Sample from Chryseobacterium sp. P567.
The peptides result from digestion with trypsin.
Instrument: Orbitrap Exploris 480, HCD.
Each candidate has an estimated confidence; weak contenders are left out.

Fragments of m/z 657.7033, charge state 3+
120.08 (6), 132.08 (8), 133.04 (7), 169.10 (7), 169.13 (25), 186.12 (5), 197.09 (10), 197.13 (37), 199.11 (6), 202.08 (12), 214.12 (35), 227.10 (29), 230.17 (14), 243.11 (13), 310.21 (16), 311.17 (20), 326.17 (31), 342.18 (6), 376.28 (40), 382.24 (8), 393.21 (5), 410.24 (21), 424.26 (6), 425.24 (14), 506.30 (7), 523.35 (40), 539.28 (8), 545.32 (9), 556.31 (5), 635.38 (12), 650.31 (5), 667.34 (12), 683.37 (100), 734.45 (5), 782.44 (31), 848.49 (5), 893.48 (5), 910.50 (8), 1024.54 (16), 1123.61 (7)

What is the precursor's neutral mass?
The value is 1970.088 Da, the product of (m/z − 1.00728) and 3.

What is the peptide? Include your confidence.
VNPVIPEVVNQVC(cam)FK(tmt) [near certain]

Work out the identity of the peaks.
120.08	immonium F
133.04	immonium C(cam)
169.13	internal PV-CO
186.12	a2
197.09	b2-NH3
197.13	internal PV
199.11	internal PE-CO
214.12	b2
227.10	internal PE
230.17	tag ion
243.11	internal NQ
310.21	internal PVI
311.17	b3
326.17	internal PEV
342.18	internal VNQ
376.28	y1
382.24	a4
393.21	b4-NH3
410.24	b4
424.26	internal NPVI
425.24	internal PEVV
506.30	b5-NH3
523.35	y2
539.28	internal PEVVN
635.38	internal PVIPEV
667.34	internal PEVVNQ
683.37	y3
782.44	y4
848.49	b8
893.48	y5-NH3
910.50	y5
1024.54	y6
1123.61	y7